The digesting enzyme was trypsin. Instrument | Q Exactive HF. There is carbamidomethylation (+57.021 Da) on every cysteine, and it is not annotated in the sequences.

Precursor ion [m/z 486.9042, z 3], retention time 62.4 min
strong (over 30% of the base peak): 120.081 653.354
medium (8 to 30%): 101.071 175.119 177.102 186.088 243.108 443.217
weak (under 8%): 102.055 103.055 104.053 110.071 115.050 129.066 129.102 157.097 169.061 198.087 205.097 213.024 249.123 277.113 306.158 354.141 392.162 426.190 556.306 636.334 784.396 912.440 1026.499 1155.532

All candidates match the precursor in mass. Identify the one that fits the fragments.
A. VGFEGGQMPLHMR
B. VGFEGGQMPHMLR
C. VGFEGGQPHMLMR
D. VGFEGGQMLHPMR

Candidate A, VGFEGGQMPLHMR.

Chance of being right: 99%
Assigned peaks:
- 175.119: y1
- 306.158: y2
- 443.217: y3
- 556.306: y4
- 653.354: y5
- 784.396: y6
- 912.440: y7
- 1026.499: y9
- 1155.532: y10
- 157.097: b2
- 426.190: y3-NH3
- 636.334: y5-NH3
- 129.102: a2
- 115.050: internal-GG
- 177.102: internal-GF-CO
- 186.088: internal-GQ
- 205.097: internal-GF
- 243.108: internal-GGQ
- 101.071: Q immonium
- 102.055: E immonium
- 104.053: M immonium
- 110.071: H immonium
- 120.081: F immonium